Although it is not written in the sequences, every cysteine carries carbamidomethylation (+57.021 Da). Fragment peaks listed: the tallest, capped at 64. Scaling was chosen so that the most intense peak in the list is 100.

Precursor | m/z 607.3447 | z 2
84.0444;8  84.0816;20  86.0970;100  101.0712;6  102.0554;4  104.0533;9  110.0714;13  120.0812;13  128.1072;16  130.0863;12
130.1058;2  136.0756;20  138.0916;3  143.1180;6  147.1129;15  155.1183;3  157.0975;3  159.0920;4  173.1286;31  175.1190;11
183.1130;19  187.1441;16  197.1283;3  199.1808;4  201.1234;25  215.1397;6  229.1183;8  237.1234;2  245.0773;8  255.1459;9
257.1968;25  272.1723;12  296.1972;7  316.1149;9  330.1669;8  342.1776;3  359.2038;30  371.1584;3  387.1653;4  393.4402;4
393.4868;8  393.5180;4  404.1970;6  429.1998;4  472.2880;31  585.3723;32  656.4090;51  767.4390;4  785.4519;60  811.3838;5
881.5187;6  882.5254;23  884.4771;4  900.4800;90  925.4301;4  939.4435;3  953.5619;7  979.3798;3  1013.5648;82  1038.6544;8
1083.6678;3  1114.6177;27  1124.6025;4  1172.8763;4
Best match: VTLDEALISPR, probability 0.99
Elemental formula: C53H92N14O18 | Precursor mass error: +2.8 ppm | Share of listed intensity explained: 71% | Precursor neutral mass: 1212.675 Da | Residues the ladder does not order: none
Matched peaks:
- 84.04: imm. E-H2O
- 86.10: imm. L/I
- 102.06: imm. E
- 173.13: a2+
- 175.12: y1+
- 183.11: b2-H2O+
- 187.14: internal TL-CO
- 197.13: internal TL-H2O
- 201.12: b2+
- 215.14: internal TL
- 229.12: internal LD
- 245.08: internal DE
- 255.15: y2-NH3+
- 272.17: y2+
- 296.20: b3-H2O+
- 316.11: internal DEA
- 330.17: internal TLD
- 342.18: y3-NH3+
- 359.20: y3+
- 429.20: internal LDEA
- 472.29: y4+
- 585.37: y5+
- 656.41: y6+
- 767.44: y7-H2O+
- 785.45: y7+
- 900.48: y8+
- 1013.56: y9+
- 1114.62: y10+

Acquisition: Derived from Schistosoma mansoni. Experimental condition: material: esophageal fragment; time: adult, 45 days after mouse infection. Protease: trypsin.